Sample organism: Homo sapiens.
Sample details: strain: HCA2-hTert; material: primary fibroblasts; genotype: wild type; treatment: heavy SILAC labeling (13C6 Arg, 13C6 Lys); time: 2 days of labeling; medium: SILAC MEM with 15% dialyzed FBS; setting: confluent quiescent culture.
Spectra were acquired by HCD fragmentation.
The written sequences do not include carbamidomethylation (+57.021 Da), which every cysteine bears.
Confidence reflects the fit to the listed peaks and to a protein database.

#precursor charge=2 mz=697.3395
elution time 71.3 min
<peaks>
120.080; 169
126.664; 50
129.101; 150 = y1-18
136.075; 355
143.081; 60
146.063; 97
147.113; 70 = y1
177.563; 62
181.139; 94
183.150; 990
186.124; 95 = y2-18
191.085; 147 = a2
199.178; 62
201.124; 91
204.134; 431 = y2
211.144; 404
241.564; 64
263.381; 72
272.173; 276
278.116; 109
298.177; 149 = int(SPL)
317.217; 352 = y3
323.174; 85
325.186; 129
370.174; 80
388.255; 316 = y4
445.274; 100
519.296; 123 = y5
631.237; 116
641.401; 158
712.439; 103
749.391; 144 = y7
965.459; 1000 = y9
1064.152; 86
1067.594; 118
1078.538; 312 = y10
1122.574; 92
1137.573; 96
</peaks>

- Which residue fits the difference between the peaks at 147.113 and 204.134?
  For a gap of 57.021, the match is glycine (G), with residue mass 57.021.

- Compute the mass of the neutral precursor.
  1392.664 Da; that is (m/z − 1.00728) times 2.

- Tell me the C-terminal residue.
  K, that is, lysine.

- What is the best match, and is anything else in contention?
  #1 MSPLSETEMALGK (99%)